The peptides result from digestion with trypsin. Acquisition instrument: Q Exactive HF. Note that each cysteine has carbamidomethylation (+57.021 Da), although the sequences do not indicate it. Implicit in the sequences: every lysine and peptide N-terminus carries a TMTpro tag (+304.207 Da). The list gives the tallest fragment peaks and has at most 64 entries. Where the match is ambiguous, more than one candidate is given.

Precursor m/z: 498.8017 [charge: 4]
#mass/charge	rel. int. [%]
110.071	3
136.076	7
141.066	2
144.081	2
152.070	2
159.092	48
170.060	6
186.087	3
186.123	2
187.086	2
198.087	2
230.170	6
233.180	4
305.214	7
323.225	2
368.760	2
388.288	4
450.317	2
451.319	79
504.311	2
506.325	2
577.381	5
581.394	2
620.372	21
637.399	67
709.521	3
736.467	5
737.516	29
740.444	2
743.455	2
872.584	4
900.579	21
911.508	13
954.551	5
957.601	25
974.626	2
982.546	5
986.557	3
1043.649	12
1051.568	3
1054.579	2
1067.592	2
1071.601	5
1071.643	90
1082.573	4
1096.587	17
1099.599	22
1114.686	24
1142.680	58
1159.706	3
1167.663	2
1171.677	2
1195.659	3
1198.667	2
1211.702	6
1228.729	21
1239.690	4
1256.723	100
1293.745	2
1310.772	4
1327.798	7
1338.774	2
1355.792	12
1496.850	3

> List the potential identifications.
KYGNANVWK
Confidence: 99%

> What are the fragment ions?
136.076 Y immonium
159.092 W immonium
186.087 int(NA)
305.214 tag ion
451.319 y1
620.372 y2-NH3
637.399 y2
709.521 a1
736.467 y3
737.516 b1
872.584 a2
900.579 b2
957.601 b3
1043.649 a4
1071.643 b4
1114.686 a5
1142.680 b5
1228.729 a6
1239.690 b6-NH3
1256.723 b6
1327.798 a7
1338.774 b7-NH3
1355.792 b7

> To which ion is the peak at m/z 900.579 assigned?
You are looking at b2 at m/z 900.579, which corresponds to the first 2 residues (KY), charge 1+.

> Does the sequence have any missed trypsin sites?
Yes; the enzyme missed 1, after K1.

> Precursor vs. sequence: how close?
The deviation from the calculated m/z of 498.8016 is +0.1 ppm.